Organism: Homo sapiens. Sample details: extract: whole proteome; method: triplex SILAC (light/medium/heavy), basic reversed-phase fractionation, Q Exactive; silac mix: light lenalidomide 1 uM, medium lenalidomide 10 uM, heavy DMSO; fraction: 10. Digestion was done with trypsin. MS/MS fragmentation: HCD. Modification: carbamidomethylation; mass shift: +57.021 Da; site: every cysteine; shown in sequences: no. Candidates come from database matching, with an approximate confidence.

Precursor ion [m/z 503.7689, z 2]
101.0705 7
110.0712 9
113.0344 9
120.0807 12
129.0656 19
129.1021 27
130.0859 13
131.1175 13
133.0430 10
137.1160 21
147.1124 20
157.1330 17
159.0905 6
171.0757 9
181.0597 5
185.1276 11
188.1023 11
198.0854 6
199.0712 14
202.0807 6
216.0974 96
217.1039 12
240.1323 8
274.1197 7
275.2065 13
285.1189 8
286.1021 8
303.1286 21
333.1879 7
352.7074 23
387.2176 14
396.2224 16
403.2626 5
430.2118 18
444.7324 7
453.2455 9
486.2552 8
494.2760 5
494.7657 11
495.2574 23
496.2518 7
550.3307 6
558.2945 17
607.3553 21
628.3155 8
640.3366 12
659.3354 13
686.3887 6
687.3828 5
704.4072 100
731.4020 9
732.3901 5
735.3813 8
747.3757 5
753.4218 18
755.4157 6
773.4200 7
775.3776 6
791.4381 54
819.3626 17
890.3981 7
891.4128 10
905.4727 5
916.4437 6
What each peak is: y1 (147.1124) | y2 (275.2065) | y3 (403.2626) | y4 (550.3307) | y5 (607.3553) | y6 (704.4072) | y6^2+ (352.7074) | y7 (791.4381) | y7^2+ (396.2224) | y8 (905.4727) | y8^2+ (453.2455) | b2 (216.0974) | b3 (303.1286) | y1-H2O (129.1021) | y1-NH3 (130.0859) | y6-NH3 (687.3828) | y7-H2O (773.4200) | y7-H2O^2+ (387.2176) | y8-NH3^2+ (444.7324) | b2-H2O (198.0854) | b2-NH3 (199.0712) | b3-H2O (285.1189) | b3-NH3 (286.1021) | a2 (188.1023) | p-H2O^2+ (494.7657) | p-NH3^2+ (495.2574) | internal NS (202.0807) | imm(Q) (101.0705) | imm(F) (120.0807)
Top hit: TNSPGFQKK
Estimated confidence: high, 99%